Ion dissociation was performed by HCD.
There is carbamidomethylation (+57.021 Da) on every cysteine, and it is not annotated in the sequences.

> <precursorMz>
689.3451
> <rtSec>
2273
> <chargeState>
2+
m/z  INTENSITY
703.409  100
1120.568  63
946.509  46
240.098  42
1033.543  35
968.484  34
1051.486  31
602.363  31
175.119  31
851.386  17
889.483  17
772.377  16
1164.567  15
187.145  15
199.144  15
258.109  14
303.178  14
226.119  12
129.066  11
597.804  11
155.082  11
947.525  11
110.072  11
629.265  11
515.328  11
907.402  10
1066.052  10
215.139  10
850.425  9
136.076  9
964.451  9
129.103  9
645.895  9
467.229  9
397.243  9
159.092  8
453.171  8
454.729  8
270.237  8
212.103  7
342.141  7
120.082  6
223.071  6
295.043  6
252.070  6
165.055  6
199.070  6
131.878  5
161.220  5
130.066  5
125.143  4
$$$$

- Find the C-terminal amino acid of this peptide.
  Arginine, symbol R.

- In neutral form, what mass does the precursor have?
  Take the m/z, subtract 1.00728, multiply what remains by 2, and you get 1376.676 Da.

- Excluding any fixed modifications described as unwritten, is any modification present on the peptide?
  None to report.

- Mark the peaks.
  {"y1 +R": 175.119, "y2 +Q": 303.178, "y4 +LV": 515.328, "y5 +S": 602.363, "y6 +T": 703.409, "y7 +W": 889.483, "y8 +G": 946.509, "y9 +S": 1033.543, "y10 +S": 1120.568, "b2 +EQ": 258.109, "b2-H2O": 240.098, "imm W": 159.092}

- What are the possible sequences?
  1) EQSSGWTSLVQR - 0.99